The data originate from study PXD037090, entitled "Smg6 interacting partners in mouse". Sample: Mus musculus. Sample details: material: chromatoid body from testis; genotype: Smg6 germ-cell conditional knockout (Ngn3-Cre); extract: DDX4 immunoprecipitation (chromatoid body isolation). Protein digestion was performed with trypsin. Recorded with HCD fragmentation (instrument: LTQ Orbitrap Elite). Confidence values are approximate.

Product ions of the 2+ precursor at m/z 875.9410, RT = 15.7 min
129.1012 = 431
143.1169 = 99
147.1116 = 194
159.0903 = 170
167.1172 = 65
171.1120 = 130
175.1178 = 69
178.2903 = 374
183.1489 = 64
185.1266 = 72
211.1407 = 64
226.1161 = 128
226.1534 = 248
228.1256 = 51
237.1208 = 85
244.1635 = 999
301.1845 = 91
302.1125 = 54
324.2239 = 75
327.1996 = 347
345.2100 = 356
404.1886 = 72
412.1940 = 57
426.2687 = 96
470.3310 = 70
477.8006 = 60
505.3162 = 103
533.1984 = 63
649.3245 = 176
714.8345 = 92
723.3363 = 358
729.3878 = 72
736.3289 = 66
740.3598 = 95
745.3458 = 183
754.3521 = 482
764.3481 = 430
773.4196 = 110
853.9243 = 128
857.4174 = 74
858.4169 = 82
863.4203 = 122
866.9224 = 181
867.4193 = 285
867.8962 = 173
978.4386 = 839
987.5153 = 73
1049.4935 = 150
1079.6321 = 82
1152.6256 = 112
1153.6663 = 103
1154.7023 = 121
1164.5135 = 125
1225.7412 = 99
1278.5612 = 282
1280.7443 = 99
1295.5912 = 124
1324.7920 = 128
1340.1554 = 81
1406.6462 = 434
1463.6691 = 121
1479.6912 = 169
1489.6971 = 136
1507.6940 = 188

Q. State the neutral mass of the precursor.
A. (m/z − 1.00728) × 2 = 1749.867 Da.

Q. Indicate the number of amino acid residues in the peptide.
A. 14 residues in total.

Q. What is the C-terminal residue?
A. K (lysine).

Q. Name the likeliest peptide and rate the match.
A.
1) TYRIDDVDWNKTPK (secure)

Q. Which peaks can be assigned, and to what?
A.
129.1012 → y1-H2O
147.1116 → y1
159.0903 → W immonium
226.1534 → y2-H2O
237.1208 → a2
244.1635 → y2
302.1125 → int(DW)
327.1996 → y3-H2O
345.2100 → y3
404.1886 → b3-NH3
649.3245 → b5
745.3458 → b12-H2O^2
754.3521 → b12^2
764.3481 → b6
773.4196 → y6
863.4203 → b7
866.9224 → precursor-H2O^2
867.4193 → precursor-NH3^2
978.4386 → b8
987.5153 → y8
1164.5135 → b9
1278.5612 → b10
1406.6462 → b11
1489.6971 → b12-H2O
1507.6940 → b12

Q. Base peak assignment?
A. That's y2 at m/z 244.1635, in other words the last 2 residues (PK), charge 1+.

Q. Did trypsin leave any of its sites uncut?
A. 2 missed, following R3 and K11.